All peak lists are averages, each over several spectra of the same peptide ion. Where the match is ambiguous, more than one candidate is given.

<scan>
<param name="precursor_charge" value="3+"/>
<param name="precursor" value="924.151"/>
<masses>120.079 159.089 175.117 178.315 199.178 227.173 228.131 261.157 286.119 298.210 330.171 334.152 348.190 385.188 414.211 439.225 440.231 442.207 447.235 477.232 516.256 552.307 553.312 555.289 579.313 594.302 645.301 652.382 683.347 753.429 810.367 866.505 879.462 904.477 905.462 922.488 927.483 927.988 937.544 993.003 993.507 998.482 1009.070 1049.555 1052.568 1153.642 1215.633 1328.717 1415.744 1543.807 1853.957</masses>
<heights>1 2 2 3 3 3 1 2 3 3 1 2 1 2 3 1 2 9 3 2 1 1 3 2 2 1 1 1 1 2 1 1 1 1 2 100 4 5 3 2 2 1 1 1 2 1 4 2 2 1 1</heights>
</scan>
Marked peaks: {"y16++ isotope": 927.988, "y10+": 1215.633, "y16++": 927.483, "y8+": 937.544, "y4+": 553.312, "y1+": 175.117, "y12+": 1415.744, "y6+": 753.429, "y9+": 1052.568, "y11+": 1328.717, "y3+": 440.231, "y16+": 1853.957, "y7+": 866.505, "b12-CH4SO+": 1049.555, "y5+": 652.382, "y13+": 1543.807}
Interpretation: CGIVGIAGVM[Oxidation]PVNQSIYDALTVLQHR
Confidence: 0.90
Lower-ranked matches: none
Molecular formula: C121H200N34O36S2; Organism: Escherichia coli

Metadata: Taxonomy: Escherichia coli. The method of fragmentation was HCD.